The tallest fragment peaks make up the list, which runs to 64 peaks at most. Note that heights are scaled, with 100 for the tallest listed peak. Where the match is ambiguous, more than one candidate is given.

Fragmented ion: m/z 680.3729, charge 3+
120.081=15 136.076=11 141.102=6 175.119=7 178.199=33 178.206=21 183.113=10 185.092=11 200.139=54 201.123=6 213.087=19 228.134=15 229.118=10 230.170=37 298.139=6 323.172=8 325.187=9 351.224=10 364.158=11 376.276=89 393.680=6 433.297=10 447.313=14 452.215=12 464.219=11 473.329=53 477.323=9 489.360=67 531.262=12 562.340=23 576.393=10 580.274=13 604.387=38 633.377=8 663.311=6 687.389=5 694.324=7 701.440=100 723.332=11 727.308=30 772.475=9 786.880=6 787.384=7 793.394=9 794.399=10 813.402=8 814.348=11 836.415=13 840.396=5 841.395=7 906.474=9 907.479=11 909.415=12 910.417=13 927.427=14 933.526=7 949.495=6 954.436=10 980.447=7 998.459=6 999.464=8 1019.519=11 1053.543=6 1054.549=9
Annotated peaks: {"y_1": 376.28, "y_2": 489.36, "y_3": 604.39, "y_4": 701.44, "y_4^2+": 351.22, "b_2": 228.13, "b_3": 325.19, "b_8": 954.44, "a_2": 200.14, "internal PPQ": 323.17, "internal PPQE": 452.22, "internal PPQEQ": 580.27, "internal PPQEQM(ox)": 727.31, "cleaved tag": 230.17}
What it could be: {"NLPPQEQM(ox)ISALPDIK(tmt)": "85%"}
PTMs: oxidation on M8 and a TMT 6/10/11-plex tag on K16; Theoretical neutral mass: 2038.0972 Da; Intensity explained: 47%; Bonds covered: 7 of 15; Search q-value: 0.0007; Source protein: Protein phosphatase 1G (Ppm1g, Q61074); Position in protein: 407-422; Organism: Mus musculus; Residues whose order the peaks leave open: N1-L2, P4-M8, I9-L12

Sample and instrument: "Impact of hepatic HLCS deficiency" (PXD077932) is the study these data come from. Sample origin: Mus musculus. Experimental condition: run type: fraction series; material: liver; genotype: Hlcs floxed; time: 24 h fasted; tmt mix: eGFP-injected control and iCre-injected Hlcs liver knockout; fraction: 18. The proteins underwent trypsin digestion. The instrument in this experiment was Orbitrap Fusion Lumos; ions were fragmented by HCD.